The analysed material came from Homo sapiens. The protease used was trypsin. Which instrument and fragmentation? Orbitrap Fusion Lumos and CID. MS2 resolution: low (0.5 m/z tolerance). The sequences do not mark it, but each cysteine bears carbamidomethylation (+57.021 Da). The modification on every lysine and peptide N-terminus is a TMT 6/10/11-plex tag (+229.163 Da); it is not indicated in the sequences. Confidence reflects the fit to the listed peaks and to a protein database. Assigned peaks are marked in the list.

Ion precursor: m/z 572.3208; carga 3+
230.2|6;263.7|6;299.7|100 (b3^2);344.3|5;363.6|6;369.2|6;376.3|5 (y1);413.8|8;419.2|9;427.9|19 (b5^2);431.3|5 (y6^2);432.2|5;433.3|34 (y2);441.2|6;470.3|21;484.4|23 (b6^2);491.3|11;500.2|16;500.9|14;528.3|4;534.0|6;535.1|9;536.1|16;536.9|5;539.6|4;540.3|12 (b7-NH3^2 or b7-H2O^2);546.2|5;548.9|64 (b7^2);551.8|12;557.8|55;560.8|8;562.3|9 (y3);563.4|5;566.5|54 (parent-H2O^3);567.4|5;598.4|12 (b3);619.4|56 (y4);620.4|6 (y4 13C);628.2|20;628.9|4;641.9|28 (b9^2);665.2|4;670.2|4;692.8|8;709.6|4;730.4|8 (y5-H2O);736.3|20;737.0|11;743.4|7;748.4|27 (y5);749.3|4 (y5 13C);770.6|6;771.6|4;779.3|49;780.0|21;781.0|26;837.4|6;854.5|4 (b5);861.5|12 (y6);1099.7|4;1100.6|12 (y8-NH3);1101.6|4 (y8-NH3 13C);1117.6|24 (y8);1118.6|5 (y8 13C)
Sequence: RPDQQLQ(+0.98)GEGK (prob. 0.99)
Theoretical neutral mass: 1713.9415 Da
Share of listed intensity explained: 54%
Bond coverage: 7 of 10
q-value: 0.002
Neutral mass: 1713.941 Da
Order not shown by the fragments: R1-D3